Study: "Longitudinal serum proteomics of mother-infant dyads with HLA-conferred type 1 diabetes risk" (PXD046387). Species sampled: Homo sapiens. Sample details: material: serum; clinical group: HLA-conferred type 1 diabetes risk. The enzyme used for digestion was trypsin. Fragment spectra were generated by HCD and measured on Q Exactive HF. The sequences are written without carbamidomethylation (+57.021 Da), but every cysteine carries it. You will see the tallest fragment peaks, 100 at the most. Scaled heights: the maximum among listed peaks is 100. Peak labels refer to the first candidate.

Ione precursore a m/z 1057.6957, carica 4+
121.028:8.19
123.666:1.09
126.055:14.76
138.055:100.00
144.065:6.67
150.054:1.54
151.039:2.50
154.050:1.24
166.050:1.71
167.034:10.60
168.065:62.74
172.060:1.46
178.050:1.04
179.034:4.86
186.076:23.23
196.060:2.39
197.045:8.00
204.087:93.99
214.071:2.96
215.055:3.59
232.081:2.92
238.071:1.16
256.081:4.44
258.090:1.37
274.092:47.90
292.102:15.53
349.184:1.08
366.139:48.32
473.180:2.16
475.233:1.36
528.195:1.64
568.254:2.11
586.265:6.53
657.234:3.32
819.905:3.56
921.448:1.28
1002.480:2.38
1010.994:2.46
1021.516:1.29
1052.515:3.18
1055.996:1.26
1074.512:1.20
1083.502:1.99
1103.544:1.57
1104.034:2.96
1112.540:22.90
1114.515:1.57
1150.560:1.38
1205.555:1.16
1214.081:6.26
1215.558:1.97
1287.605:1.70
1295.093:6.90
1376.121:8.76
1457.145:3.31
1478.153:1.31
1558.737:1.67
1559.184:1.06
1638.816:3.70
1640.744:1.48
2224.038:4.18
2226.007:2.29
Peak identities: 349.184 y3, 586.265 b5, 1021.516 b9, 1150.560 b10, 568.254 b5-18, 138.055 HexNAc fragment oxonium, 144.065 HexNAc fragment oxonium, 168.065 HexNAc-2H2O oxonium, 186.076 HexNAc-H2O oxonium, 204.087 HexNAc oxonium, 274.092 NeuAc-H2O oxonium, 292.102 NeuAc oxonium, 366.139 HexHexNAc oxonium, 528.195 Hex2HexNAc oxonium, 657.234 HexHexNAcNeuAc oxonium, 1010.994 Y0^2, 1112.540 Y1^2, 1214.081 Y2^2, 1376.121 Y4^2, 258.090 PC internal, 473.180 PCSQ internal
Proposed peptides:
1) IPCSQPPQIEHGTIN(HexNAc4Hex5NeuAc2)SSR with an M+2 precursor - probable, 90%
Molecular formula: C168H273N33O90S
Backbone bonds with an ion: 4 of 17
From protein: Complement factor H (CFH, P08603)
Organism: Homo sapiens
Neutral mass: 4226.754 Da (M+2 peak)
Order not shown by the fragments: I1-Q5, P6-I9, H11-N15, S16-R18